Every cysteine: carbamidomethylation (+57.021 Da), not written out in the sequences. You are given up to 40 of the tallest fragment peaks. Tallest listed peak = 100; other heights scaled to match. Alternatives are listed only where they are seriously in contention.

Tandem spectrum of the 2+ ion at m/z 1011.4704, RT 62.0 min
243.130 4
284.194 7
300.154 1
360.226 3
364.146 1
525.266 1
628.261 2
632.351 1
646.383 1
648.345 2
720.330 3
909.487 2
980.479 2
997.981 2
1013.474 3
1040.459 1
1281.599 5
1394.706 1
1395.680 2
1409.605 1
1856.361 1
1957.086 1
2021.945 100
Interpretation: YSDYVITEAGFGSDLGAEK [60%]
Precursor neutral mass: 2020.926 Da
Explained peaks: b5 (628.261), y10 (980.479), y13 (1281.599), y14 (1394.706), precursor (2021.945)

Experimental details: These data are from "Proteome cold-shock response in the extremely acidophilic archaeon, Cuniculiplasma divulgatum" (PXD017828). The biological material was derived from Cuniculiplasma divulgatum. Conditions of this sample: strain: S5 (JCM 30642T); material: cells; medium: modified DSMZ medium 88. Digestion of the proteins employed trypsin.